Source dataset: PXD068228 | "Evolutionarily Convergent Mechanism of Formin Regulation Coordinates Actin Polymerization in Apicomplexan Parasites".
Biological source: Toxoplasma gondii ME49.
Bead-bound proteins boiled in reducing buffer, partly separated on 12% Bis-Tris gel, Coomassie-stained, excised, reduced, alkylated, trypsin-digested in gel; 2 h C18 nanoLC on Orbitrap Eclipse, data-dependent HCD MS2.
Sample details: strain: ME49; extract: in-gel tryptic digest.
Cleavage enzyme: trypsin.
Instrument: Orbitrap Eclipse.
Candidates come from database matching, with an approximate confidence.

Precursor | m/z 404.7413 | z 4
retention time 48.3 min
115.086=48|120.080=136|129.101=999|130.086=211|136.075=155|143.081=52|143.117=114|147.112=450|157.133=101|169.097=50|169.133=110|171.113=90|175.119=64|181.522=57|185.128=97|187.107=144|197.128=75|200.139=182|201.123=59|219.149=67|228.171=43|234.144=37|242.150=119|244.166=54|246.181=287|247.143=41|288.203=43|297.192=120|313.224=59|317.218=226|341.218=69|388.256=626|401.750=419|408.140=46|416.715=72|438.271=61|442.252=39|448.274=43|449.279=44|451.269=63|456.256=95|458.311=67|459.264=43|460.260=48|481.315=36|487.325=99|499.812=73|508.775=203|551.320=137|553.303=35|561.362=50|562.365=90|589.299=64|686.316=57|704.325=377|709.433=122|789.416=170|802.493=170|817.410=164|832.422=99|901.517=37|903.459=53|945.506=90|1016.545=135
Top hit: LAKPAKYEDIVAAVK
How sure: 99%
Calculated mass: 1614.9345 Da
Error: +1.0 ppm
Cleavages seen: 10 of 14
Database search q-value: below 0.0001
Measured neutral mass: 1614.936 Da
Ions assigned: 147.112 [y1], 246.181 [y2], 317.218 [y3], 388.256 [y4], 487.325 [y5], 244.166 [y5 2+], 185.128 [b2], 313.224 [b3], 481.315 [b5], 901.517 [b8], 1016.545 [b9], 508.775 [b9 2+], 129.101 [y1-H2O], 130.086 [y1-NH3], 228.171 [y2-H2O], 197.128 [b4-NH3 2+], 442.252 [b8-H2O 2+], 157.133 [a2], 242.150 [internal-VAA], 297.192 [internal-AKP], 341.218 [internal-VAAV], 408.140 [internal-YED], 589.299 [internal-PAKYE], 704.325 [internal-PAKYED], 136.075 [imm Y]